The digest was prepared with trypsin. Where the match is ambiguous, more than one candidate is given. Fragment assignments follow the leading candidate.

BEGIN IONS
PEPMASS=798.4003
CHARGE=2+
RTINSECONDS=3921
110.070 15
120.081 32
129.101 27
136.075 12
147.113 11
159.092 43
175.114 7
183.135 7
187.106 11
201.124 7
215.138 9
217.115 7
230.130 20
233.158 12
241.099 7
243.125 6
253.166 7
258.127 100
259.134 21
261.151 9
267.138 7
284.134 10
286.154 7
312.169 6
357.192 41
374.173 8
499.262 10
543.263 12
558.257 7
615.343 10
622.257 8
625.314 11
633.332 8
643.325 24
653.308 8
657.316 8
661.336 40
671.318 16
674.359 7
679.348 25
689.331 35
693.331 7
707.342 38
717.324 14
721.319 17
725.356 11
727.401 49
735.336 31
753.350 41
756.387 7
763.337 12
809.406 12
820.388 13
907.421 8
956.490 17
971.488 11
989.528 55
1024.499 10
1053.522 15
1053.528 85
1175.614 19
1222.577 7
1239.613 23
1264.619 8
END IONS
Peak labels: 120.081 (Imm-F), 129.101 (y1-H2O), 147.113 (y1), 159.092 (Imm-W), 217.115 (y2-NH3), 230.130 (a2), 258.127 (b2), 357.192 (b3), 374.173 (internal PFE), 543.263 (b4), 622.257 (internal PFETM[Oxidation]), 661.336 (y11-NH3 2+), 721.319 (internal PFETM[Oxidation]V), 809.406 (y7), 956.490 (y8), 989.528 (y9-CH4SO), 1053.528 (y9), 1175.614 (y10-CH4SO), 1222.577 (y10-NH3), 1239.613 (y10)
What it could be: {"WAVWPFETM[Oxidation]VVSK": "very strong, 99%"}
Precursor error: +0.4 ppm
Explained intensity: 49%
Precursor neutral mass: 1594.786 Da
Peptide ends: one end was not made by the enzyme
Residues the ladder does not order: W1-A2, E7-S12